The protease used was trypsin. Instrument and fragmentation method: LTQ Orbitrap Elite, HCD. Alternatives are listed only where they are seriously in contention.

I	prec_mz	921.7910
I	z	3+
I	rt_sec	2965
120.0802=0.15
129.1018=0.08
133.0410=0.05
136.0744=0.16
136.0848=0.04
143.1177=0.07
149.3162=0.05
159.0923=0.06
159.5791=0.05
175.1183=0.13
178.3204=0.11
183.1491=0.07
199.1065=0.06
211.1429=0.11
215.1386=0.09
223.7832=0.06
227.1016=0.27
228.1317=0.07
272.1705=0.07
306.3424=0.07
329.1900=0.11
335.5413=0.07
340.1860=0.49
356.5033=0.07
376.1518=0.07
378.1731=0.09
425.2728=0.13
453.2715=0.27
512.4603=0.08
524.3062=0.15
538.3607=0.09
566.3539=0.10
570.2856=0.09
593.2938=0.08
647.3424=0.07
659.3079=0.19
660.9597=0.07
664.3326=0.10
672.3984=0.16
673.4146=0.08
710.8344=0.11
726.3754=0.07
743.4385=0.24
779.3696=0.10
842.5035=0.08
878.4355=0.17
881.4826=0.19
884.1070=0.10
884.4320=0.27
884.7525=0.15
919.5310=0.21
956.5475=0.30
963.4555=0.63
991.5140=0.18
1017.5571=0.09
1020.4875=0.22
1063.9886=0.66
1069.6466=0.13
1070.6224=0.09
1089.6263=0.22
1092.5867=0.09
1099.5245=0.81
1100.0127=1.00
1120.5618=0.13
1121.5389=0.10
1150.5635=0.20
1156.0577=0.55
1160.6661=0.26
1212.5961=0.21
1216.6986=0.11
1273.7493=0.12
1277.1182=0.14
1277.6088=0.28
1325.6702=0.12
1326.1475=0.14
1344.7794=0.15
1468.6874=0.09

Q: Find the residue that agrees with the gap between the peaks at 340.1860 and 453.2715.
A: The difference is 113.0855, which corresponds to leucine or isoleucine (L/I), residue mass 113.0841.

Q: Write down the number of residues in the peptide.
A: Peptide length = 25 residues.

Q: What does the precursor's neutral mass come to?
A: Multiplying (m/z − 1.00728) by 3 gives a neutral mass of 2762.351 Da.

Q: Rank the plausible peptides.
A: IPELLASNPSYVFFSARPDSNEGPR (99%)

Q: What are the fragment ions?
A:
| m/z | ion |
|---|---|
| 175.1183 | y1 |
| 272.1705 | y2 |
| 329.1900 | y3 |
| 659.3079 | y6 |
| 963.4555 | y17++ |
| 1020.4875 | y18++ |
| 1063.9886 | y19++ |
| 1099.5245 | y20++ |
| 1156.0577 | y21++ |
| 1212.5961 | y22++ |
| 1277.1182 | y23++ |
| 211.1429 | b2 |
| 340.1860 | b3 |
| 453.2715 | b4 |
| 566.3539 | b5 |
| 183.1491 | a2 |
| 425.2728 | a4 |
| 538.3607 | a5 |
| 199.1065 | PE-CO internal |
| 227.1016 | PE internal |
| 524.3062 | PELLA internal |
| 120.0802 | imm(F) |
| 136.0744 | imm(Y) |
| 1277.6088 | y23++ M+1 |

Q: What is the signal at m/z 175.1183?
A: m/z 175.1183, ion y1, the last residue (R), charge 1+.

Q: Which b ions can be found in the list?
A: b2, b3, b4 and b5.

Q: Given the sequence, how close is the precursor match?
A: Referenced to the computed m/z of 921.7961, the error is -5.5 ppm.